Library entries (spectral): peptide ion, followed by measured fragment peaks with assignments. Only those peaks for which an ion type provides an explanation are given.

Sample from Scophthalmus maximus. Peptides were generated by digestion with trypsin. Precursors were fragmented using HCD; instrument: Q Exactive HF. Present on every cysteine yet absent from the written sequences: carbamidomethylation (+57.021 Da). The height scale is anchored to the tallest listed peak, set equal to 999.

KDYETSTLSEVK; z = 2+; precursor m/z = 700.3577
129.1023	999	y1-H2O
130.0863	148	y1-NH3
136.0761	77	imm Y
147.1129	432	y1
226.1189	187	b2-H2O
227.1019	98	b2-NH3
244.1293	220	b2
246.1815	411	y2
404.1796	57	b7-H2O²⁺
407.1914	94	b3
462.2583	165	y4
518.2276	60	b4-H2O
536.2389	108	b4
575.3467	68	y5
619.2748	75	b5-H2O
636.3061	137	y11²⁺
637.2827	80	b5
676.3890	104	y6
691.3374	375	precursor-H2O²⁺
691.8384	566	precursor-NH3²⁺
763.4229	174	y7
825.3614	75	b7
864.4693	378	y8
938.4449	104	b8
993.5087	274	y9
1007.4700	58	b9-H2O
1025.4818	81	b9
1136.5156	129	b10-H2O
1154.5238	299	b10
1156.5731	496	y10
1253.5864	155	b11
1271.6011	639	y11
Chance of being right: 0.90

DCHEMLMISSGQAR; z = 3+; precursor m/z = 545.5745
110.0713	74	imm H
175.1193	219	y1
431.2377	234	y4
518.2679	365	y5
542.1658	117	b4
605.3001	999	y6
673.2056	289	b5
718.3837	303	y7
758.3003	51	a6
786.2906	600	b6
831.4156	235	y8-H2O
917.3315	363	b7
Chance of being right: 0.99

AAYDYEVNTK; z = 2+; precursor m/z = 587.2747
115.0866	325	a2
129.1023	113	y1-H2O
130.0863	37	y1-NH3
136.0757	999	imm Y
143.0816	232	b2
147.1127	86	y1
207.1130	103	int AY-CO
235.1068	35	int AY
248.1612	46	y2
251.1025	120	int YD-CO
265.1176	23	int YE-CO
279.0975	195	int YD
293.1135	22	int YE
306.1459	22	b3
345.1786	37	y3-NH3
350.1353	36	int AYD
362.2042	140	y3
408.1379	51	int DYE
421.1716	38	b4
461.2725	141	y4
507.2118	30	int DYEV
516.2409	63	y8²⁺
572.3006	24	y5-H2O
578.2700	34	precursor-H2O²⁺
590.3145	154	y5
753.3779	421	y6
850.3896	41	y7-H2O
851.3741	28	y7-NH3
868.4052	527	y7
1031.4695	282	y8
1102.5012	36	y9
Chance of being right: 0.99